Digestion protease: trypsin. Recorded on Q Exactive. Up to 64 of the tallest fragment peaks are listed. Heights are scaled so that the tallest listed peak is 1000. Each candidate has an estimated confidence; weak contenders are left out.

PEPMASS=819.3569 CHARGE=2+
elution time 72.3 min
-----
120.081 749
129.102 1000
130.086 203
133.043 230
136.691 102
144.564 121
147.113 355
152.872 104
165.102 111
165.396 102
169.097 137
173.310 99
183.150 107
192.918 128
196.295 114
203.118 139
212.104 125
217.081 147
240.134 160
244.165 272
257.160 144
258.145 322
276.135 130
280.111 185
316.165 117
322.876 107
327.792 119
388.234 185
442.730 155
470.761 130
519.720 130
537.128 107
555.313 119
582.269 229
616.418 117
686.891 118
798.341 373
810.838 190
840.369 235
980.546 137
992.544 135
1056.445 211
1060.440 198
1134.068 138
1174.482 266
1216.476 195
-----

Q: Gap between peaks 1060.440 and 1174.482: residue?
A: A difference of 114.042 is observed; it matches asparagine (N), residue mass 114.043.

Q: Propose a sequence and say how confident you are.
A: KGFMNFDSEC[+57.0215]FQK 99%

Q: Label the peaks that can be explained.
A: 120.08 (immonium F), 129.10 (y1-H2O), 130.09 (y1-NH3), 133.04 (immonium C(cam)), 147.11 (y1), 169.10 (b2-NH3), 217.08 (int SE), 257.16 (y2-H2O), 258.15 (y2-NH3), 276.14 (int FQ), 316.17 (b3-NH3), 519.72 (b9-H2O++), 582.27 (y4), 798.34 (y6), 810.84 (precursor-NH3++), 840.37 (b7), 1056.45 (b9), 1060.44 (y8), 1174.48 (y9), 1216.48 (b10)

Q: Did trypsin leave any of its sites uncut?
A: Yes, 1: after K1.

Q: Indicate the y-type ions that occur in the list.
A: y1, y4, y6, y8 and y9.

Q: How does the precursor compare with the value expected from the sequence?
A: Calculated m/z 819.3580 implies an error of -1.3 ppm.